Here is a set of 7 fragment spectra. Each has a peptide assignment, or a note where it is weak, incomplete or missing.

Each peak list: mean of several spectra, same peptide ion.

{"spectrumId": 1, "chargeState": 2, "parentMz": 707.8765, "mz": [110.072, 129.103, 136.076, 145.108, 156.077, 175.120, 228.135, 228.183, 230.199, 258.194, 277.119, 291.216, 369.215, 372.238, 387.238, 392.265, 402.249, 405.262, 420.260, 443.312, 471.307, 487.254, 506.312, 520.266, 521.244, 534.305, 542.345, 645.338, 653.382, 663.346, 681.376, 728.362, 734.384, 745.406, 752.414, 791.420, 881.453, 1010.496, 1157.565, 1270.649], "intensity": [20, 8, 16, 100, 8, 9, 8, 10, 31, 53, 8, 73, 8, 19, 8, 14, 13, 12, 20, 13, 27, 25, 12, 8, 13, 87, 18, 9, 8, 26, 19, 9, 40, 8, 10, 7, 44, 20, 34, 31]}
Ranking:
- [iTRAQ4plex]-LFEFAENEK[iTRAQ4plex] (confident)
PTMs: an iTRAQ 4-plex tag on the N-terminus and an iTRAQ 4-plex tag on K9
Peak assignments: 291.216 y1, 420.260 y2, 663.346 y4, 734.384 y5, 1010.496 y7, 1157.565 y8, 258.194 b1, 405.262 b2, 534.305 b3, 681.376 b4, 752.414 b5, 881.453 b6, 402.249 y2-H2O, 645.338 y4-H2O, 230.199 a1, 506.312 a3, 653.382 a4, 277.119 internal FE, 145.108 cleaved tag

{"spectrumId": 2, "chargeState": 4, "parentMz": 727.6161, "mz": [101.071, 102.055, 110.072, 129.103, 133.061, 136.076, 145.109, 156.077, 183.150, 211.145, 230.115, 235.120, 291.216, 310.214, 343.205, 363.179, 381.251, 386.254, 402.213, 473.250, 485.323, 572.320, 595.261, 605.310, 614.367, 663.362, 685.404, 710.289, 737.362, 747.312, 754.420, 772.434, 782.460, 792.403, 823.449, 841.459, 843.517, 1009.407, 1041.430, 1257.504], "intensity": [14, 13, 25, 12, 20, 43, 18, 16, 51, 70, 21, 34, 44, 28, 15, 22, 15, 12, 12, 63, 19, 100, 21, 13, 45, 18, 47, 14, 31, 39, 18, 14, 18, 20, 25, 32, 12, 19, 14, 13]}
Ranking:
- [iTRAQ4plex]-LQVEPAVDTSGVQC[Carbamidomethyl]YGPGIEGQGVFR (tentative)
Peak assignments: 663.362 y6, 792.403 y7, 386.254 b2, 485.323 b3, 614.367 b4, 782.460 b6, 473.250 y9-NH3^2+, 101.071 imm. Q, 102.055 imm. E, 136.076 imm. Y, 145.109 cleaved tag

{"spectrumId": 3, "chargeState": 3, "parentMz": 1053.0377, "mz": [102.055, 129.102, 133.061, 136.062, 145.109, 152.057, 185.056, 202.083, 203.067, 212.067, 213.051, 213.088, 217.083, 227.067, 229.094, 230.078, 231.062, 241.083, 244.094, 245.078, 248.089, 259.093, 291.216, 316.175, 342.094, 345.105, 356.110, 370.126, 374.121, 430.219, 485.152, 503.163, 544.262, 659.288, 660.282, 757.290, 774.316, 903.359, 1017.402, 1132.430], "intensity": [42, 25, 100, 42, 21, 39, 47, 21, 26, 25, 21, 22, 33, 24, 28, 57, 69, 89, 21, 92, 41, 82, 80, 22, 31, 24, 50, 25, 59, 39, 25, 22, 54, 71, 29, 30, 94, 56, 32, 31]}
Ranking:
- [iTRAQ4plex]-GNNNDDENDNDDSNDEEELDEEEDDN (fairly confident)
PTMs: an iTRAQ 4-plex tag on the N-terminus
Peak assignments: 133.061 y1, 248.089 y2, 316.175 b2, 430.219 b3, 544.262 b4, 659.288 b5, 774.316 b6, 903.359 b7, 1017.402 b8, 1132.430 b9, 230.078 y2-H2O, 231.062 y2-NH3, 345.105 y3-H2O, 757.290 b6-NH3, 185.056 internal DS-H2O, 202.083 internal SN, 203.067 internal DS, 217.083 internal DE-CO, 227.067 internal DE-H2O, 229.094 internal NN, 241.083 internal EE-H2O, 244.094 internal EN, 245.078 internal DE, 259.093 internal EE, 356.110 internal DEE-H2O, 374.121 internal DEE, 503.163 internal DEEE, 102.055 imm. E, 145.109 cleaved tag, 660.282 b5 isotope

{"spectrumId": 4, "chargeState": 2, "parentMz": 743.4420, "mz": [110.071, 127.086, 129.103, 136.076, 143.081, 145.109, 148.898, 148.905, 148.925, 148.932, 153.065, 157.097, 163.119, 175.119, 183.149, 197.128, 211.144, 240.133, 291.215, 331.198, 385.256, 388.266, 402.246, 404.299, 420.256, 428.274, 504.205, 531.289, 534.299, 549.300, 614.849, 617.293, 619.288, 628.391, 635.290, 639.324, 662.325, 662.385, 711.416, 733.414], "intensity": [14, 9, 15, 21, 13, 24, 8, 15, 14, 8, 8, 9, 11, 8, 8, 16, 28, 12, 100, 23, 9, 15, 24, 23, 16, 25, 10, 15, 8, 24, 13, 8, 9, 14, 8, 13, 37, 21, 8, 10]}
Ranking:
- [iTRAQ4plex]-LPLENLIEEK[iTRAQ4plex] (confident)
PTMs: an iTRAQ 4-plex tag on the N-terminus and an iTRAQ 4-plex tag on K10
Peak assignments: 291.215 y1, 420.256 y2, 549.300 y3, 662.385 y4, 614.849 y9^2+, 711.416 b5, 402.246 y2-H2O, 531.289 y3-H2O, 145.109 cleaved tag

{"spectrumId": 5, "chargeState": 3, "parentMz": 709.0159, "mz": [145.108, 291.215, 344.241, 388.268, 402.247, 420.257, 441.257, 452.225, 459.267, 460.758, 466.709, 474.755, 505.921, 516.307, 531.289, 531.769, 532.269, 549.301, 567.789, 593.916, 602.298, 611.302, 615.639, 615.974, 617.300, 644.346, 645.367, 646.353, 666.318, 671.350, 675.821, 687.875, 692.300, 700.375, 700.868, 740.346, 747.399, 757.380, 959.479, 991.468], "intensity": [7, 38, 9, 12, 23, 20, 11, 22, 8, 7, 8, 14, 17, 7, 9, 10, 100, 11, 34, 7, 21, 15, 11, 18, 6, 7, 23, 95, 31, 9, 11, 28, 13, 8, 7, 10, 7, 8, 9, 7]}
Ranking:
- [iTRAQ4plex]-LK[iTRAQ4plex]EC[Carbamidomethyl]EDASEEPEEK[iTRAQ4plex] (confident)
PTMs: an iTRAQ 4-plex tag on the N-terminus, an iTRAQ 4-plex tag on K2, carbamidomethylation on C4 and an iTRAQ 4-plex tag on K14
Peak assignments: 291.215 y1, 420.257 y2, 549.301 y3, 646.353 y4, 991.468 y7, 474.755 b5^2+, 532.269 b6^2+, 567.789 b7^2+, 611.302 b8^2+, 675.821 b9^2+, 740.346 b10^2+, 402.247 y2-H2O, 531.289 y3-H2O, 757.380 y5-H2O, 602.298 b8-H2O^2+, 145.108 cleaved tag

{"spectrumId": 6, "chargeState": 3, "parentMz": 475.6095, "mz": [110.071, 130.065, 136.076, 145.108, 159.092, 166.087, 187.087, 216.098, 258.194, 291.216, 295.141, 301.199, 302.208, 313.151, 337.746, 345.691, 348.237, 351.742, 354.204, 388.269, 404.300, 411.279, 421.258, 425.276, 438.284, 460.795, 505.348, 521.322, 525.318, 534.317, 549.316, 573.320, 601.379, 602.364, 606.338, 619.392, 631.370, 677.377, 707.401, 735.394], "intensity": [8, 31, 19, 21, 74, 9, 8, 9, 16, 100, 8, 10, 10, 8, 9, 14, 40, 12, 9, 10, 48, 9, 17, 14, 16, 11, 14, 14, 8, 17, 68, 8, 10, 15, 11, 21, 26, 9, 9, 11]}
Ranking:
- [iTRAQ4plex]-LYQWANTLK[iTRAQ4plex] (confident)
PTMs: an iTRAQ 4-plex tag on the N-terminus and an iTRAQ 4-plex tag on K9
Peak assignments: 291.216 y1, 404.300 y2, 505.348 y3, 619.392 y4, 258.194 b1, 421.258 b2, 549.316 b3, 735.394 b4, 601.379 y4-H2O, 602.364 y4-NH3, 521.322 a3, 707.401 a4, 216.098 internal NT, 136.076 imm. Y, 159.092 imm. W, 145.108 cleaved tag

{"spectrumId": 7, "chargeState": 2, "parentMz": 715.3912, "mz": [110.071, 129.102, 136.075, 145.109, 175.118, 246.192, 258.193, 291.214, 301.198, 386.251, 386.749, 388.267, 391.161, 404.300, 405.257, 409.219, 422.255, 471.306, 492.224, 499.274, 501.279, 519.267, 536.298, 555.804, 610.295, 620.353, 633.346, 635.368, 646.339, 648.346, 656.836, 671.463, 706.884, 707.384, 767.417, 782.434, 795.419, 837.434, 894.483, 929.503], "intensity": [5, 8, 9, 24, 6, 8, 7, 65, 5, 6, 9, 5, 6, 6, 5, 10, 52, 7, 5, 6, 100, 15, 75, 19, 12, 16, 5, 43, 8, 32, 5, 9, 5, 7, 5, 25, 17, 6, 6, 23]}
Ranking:
- [iTRAQ4plex]-IQDFFVNMK[iTRAQ4plex] (confident)
PTMs: an iTRAQ 4-plex tag on the N-terminus and an iTRAQ 4-plex tag on K9
Peak assignments: 291.214 y1, 422.255 y2, 536.298 y3, 635.368 y4, 782.434 y5, 929.503 y6, 258.193 b1, 386.251 b2, 501.279 b3, 648.346 b4, 795.419 b5, 894.483 b6, 519.267 y3-NH3, 620.353 a4, 767.417 a5, 706.884 prec-NH3^2+, 391.161 internal QDF, 492.224 internal FVNM, 145.109 cleaved tag, 707.384 prec-NH3^2+ isotope

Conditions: The sample under study is from Plasmodium falciparum. Fragmentation was done with HCD.